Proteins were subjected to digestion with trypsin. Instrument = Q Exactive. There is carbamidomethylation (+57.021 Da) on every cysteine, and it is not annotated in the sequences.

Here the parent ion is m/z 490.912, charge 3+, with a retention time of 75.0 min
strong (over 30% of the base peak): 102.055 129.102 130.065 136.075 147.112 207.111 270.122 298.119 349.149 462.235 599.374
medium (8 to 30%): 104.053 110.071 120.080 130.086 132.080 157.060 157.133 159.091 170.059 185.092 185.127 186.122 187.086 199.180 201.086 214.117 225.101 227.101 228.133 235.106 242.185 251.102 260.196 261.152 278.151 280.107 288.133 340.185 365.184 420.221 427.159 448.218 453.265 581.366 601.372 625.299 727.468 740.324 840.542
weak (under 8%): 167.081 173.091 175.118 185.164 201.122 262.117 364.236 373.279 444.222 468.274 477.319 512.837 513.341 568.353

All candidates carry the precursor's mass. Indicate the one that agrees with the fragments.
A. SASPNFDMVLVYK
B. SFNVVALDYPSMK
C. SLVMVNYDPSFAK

SFNVVALDYPSMK, option B.

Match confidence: 99%
Assigned peaks: 104.053 [Imm-M], 120.080 [Imm-F], 129.102 [y1-18], 130.086 [y1-17], 136.075 [Imm-Y], 147.112 [y1], 207.111 [a2], 235.106 [b2], 278.151 [y2], 349.149 [b3], 365.184 [y3], 420.221 [a4], 444.222 [y4-18], 448.218 [b4], 462.235 [y4], 625.299 [y5], 740.324 [y6]